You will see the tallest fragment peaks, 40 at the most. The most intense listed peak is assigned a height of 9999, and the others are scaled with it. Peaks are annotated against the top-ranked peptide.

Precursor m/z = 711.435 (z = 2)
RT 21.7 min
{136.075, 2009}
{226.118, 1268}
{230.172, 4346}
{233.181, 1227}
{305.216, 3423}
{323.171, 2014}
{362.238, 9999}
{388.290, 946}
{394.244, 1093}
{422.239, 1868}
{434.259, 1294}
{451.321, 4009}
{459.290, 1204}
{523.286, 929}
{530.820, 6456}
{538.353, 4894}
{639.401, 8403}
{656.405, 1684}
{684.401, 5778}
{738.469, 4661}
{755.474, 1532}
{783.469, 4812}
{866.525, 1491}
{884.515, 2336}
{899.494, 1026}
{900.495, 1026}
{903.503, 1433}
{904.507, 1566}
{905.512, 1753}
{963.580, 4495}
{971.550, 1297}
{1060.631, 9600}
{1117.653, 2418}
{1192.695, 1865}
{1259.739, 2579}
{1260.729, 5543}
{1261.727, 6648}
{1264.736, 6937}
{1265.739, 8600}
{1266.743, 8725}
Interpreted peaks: 451.321 (y1 +K[+304.2071]), 538.353 (y2 +S), 639.401 (y3 +T), 738.469 (y4 +V), 866.525 (y5 +Q), 963.580 (y6 +P), 1060.631 (y7 +P), 530.820 (y7^2), 362.238 (b1 +[+304.2071]-G), 459.290 (b2 +P), 684.401 (b4 +PQ), 783.469 (b5 +V), 884.515 (b6 +T), 971.550 (b7 +S), 656.405 (a4), 755.474 (a5), 226.118 (int(PQ)), 323.171 (int(PPQ)), 422.239 (int(PPQV)), 523.286 (int(PPQVT)), 305.216 (tag ion)
Assignment: [+304.2071]-GPPQVTSK[+304.2071]
Confidence: firm, 99%
From protein: Exocyst complex component 8 (EXOC8, Q8IYI6)
Species: Homo sapiens
Precursor neutral mass: 1420.855 Da
Residues whose order the peaks leave open: none

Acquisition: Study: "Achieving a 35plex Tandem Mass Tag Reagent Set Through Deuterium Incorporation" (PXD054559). Species: Homo sapiens. The sample: material: cells. Proteolytic enzyme: trypsin. Fragmentation method: HCD.